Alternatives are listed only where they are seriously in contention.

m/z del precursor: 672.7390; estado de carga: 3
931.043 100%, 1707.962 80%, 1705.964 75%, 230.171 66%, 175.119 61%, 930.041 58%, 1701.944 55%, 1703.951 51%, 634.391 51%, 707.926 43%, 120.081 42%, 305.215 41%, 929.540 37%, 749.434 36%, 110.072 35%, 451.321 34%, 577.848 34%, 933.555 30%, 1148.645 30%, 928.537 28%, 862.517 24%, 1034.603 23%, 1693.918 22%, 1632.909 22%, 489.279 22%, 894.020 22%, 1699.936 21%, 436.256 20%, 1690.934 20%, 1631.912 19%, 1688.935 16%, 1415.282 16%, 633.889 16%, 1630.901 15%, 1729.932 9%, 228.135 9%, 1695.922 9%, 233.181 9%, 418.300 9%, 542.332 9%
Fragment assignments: 175.119 = y1 +R, 489.279 = y4 +NIS, 749.434 = y6 +FI, 862.517 = y7 +I, 933.555 = y8 +A, 1034.603 = y9 +T, 1148.645 = y10 +N, 436.256 = b1 +[TMTpro]-M, 542.332 = b4^2+ +K[TMTpro]NT, 577.848 = b5^2+ +A, 634.391 = b6^2+ +I, 707.926 = b7^2+ +F, 120.081 = imm(F), 305.215 = whole tag
Matches:
1) [TMTpro]-MK[TMTpro]NTAIFINISR (0.99)
Modifications: a TMTpro tag on the N-terminus and a TMTpro tag on K2 | Elemental formula: C78[13C]14H156N20[15N]4O23S | Error: +5.2 ppm | Matched intensity: 35% | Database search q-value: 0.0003 | Order not fixed by the main ion series: N9-S11

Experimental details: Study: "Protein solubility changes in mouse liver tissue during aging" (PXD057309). Species of origin: Mus musculus. Conditions of this sample: run type: fraction series; material: liver; fraction: 22. The digesting enzyme was trypsin. Recorded with HCD fragmentation (instrument: Orbitrap Exploris 480).